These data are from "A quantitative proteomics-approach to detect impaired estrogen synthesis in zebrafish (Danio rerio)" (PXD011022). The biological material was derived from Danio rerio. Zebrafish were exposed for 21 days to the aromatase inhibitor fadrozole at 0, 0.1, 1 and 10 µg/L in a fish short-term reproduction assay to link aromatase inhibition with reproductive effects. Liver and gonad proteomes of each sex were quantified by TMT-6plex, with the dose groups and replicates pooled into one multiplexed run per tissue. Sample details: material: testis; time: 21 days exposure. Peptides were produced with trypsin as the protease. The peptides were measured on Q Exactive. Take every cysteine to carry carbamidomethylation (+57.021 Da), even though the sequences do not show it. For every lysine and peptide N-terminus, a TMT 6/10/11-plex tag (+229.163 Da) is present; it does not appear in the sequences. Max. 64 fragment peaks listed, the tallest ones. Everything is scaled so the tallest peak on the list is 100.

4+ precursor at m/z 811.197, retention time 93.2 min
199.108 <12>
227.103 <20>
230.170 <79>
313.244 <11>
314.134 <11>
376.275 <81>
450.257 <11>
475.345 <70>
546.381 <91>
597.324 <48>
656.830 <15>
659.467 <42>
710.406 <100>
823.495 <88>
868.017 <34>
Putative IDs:
  YGFLLPESQIKPTCEETMLAVK [90%]
PTMs: only the fixed ones; Molecular formula: C139[13C]12H244N29[15N]3O41S2; Calculated monoisotopic mass: 3240.7747 Da; Measured neutral mass: 3240.759 Da; Order taken from the database: Y1-G2, P6-K11, P12-M18
Annotated peaks:
| m/z | ion |
|---|---|
| 376.275 | y1 |
| 475.345 | y2 |
| 546.381 | y3 |
| 659.467 | y4 |
| 450.257 | b2 |
| 597.324 | b3 |
| 710.406 | b4 |
| 823.495 | b5 |
| 868.017 | b11^2 |
| 199.108 | internal PT |
| 227.103 | internal PE |
| 314.134 | internal PES |
| 230.170 | cleaved tag |